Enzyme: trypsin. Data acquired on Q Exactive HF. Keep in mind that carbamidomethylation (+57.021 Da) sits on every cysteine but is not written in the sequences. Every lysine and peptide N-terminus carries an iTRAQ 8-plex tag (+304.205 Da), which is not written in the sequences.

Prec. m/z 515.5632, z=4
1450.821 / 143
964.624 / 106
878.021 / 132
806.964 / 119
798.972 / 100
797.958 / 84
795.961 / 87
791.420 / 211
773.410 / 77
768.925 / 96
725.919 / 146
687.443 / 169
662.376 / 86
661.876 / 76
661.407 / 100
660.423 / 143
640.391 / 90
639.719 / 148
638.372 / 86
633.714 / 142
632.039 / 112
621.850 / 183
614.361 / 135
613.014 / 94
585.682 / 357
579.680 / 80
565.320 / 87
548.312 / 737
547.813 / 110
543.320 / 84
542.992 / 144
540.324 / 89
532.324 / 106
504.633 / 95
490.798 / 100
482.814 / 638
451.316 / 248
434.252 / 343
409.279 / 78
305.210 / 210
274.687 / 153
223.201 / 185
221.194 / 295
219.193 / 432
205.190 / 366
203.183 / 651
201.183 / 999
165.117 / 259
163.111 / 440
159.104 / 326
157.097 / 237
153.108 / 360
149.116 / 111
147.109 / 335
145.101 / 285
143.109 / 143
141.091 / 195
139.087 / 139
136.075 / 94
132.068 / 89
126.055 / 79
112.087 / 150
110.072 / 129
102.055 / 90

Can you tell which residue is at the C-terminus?
Residue: lysine (K).

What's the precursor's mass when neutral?
Mass (neutral) 2058.224 Da, computed as (m/z − 1.00728) × 4.

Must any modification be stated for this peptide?
No, nothing to report.

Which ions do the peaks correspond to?
548.312 b4++, 482.814 y5++, 434.252 b1, 451.316 y1, 305.210 cleaved tag, 621.850 b5++, 687.443 y3-NH3, 274.687 y2++, 112.087 Imm-R-NH3, 964.624 y5, 490.798 b3++, 504.633 b7+++, 102.055 Imm-E, 540.324 y6++, 795.961 b8-H2O++, 662.376 internal-NKD, 409.279 y4++

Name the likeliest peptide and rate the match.
ENKDFIRPK
Reliability: 99%
Lower-ranked matches: none

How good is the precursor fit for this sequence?
The calculated value is m/z 515.5661, and the resulting error is -5.7 ppm.